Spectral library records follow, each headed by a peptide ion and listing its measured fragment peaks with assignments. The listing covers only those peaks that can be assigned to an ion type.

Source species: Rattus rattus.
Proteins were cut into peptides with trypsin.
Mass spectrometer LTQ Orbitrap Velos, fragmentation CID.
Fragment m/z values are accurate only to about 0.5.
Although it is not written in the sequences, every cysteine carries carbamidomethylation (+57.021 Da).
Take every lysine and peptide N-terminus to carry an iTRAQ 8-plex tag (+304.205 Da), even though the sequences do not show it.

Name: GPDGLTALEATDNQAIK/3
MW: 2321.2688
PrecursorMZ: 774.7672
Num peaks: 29
451.39 75 y1
452.40 11 y1 iso1
515.45 6 b8^2
564.46 39 y2
565.49 11 y2 iso1
579.78 8 b9^2
631.43 4 b4
635.53 35 y3
636.56 12 y3 iso1
647.50 6 y9^2
744.56 13 b5
827.58 8 b6-H2O
844.74 37 b14^2
877.66 10 y5
878.69 5 y5 iso1
880.29 100 b15^2
916.65 22 b7
917.63 9 b7 iso1
927.78 11 b16-H2O^2
992.53 15 y6
993.60 5 y6 iso1
1029.68 18 b8
1030.68 9 b8 iso1
1093.70 6 y7
1094.78 4 y7 iso1
1158.68 16 b9
1159.67 7 b9 iso1
1229.68 10 b10
1230.67 6 b10 iso1
ID confidence: highly likely

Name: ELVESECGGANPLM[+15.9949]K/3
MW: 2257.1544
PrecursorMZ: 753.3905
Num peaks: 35
404.92 49 y4^2
434.31 14 b1
451.38 26 y1
452.48 7 y1 iso1
547.31 15 b2
548.38 3 b2 iso1
598.38 39 y2
599.35 8 y2 iso1
633.49 22 b9^2
646.43 40 b3
647.46 11 b3 iso1
669.04 17 b10^2
711.52 11 y3
712.61 5 y3 iso1
725.77 11 b11^2
774.57 9 b12^2
775.50 34 b4
776.53 10 b4 iso1
790.55 6 y4-H2O
808.56 100 y4
809.53 34 y4 iso1
831.17 11 b13^2
862.56 6 b5
922.58 28 y5
923.59 15 y5 iso1
973.63 6 b6-H2O
991.58 18 b6
992.58 7 b6 iso1
1151.47 9 b7
1152.58 5 b7 iso1
1208.53 7 b8
1336.62 14 b10
1337.62 11 b10 iso1
1450.65 20 b11
1451.61 14 b11 iso1
ID confidence: almost certain

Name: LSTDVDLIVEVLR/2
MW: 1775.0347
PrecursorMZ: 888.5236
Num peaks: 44
387.43 11 y3
390.45 9 a1
418.48 49 b1
419.44 7 b1 iso1
487.43 8 b2-H2O
505.43 9 b2
516.37 8 y4
588.53 4 b3-H2O
606.52 4 b3
615.49 10 y5
616.50 4 y5 iso1
703.60 4 b4-H2O
721.56 52 b4
722.55 13 b4 iso1
728.63 10 y6
729.67 4 y6 iso1
820.65 11 b5
841.73 90 y7
842.73 36 y7 iso1
935.67 60 b6
936.67 23 b6 iso1
956.75 23 y8
957.74 10 y8 iso1
1048.75 27 b7
1049.73 11 b7 iso1
1055.78 58 y9
1056.81 33 y9 iso1
1152.80 3 y10-H2O
1161.70 16 b8
1162.77 10 b8 iso1
1170.78 20 y10
1171.76 11 y10 iso1
1260.81 7 b9
1261.77 4 b9 iso1
1271.82 28 y11
1272.80 18 y11 iso1
1340.81 6 y12-H2O
1358.85 100 y12
1359.81 71 y12 iso1
1389.85 9 b10
1390.84 6 b10 iso1
1488.92 6 b11
1489.88 4 b11 iso1
1602.04 4 b12
ID confidence: almost certain

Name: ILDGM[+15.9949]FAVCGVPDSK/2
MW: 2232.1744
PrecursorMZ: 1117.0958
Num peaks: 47
390.51 4 a1
418.41 23 b1
451.44 6 y1
531.41 12 b2
538.40 58 y2
539.48 11 y2 iso1
646.52 70 b3
647.47 16 b3 iso1
703.59 6 b4
732.52 4 y4-H2O
750.56 100 y4
751.53 25 y4 iso1
849.73 4 y5
850.64 7 b5
851.58 4 b5 iso1
906.70 14 y6
907.72 6 y6 iso1
969.67 4 a6
997.68 12 b6
998.71 4 b6 iso1
1049.63 9 y7-NH3
1066.67 35 y7
1067.64 14 y7 iso1
1068.74 19 b7
1069.71 12 b7 iso1
1165.78 18 y8
1166.64 6 y8 iso1
1167.72 27 b8
1168.77 11 b8 iso1
1236.77 14 y9
1237.73 9 y9 iso1
1327.74 9 b9
1328.77 7 b9 iso1
1383.79 10 y10
1384.72 16 b10
1385.74 4 b10 iso1
1455.85 9 a11
1483.82 75 b11
1484.82 44 b11 iso1
1587.81 44 y12
1588.83 29 y12 iso1
1695.86 42 b13
1696.89 28 b13 iso1
1702.80 10 y13
1703.90 5 y13 iso1
1816.00 12 y14
1817.02 11 y14 iso1
ID confidence: almost certain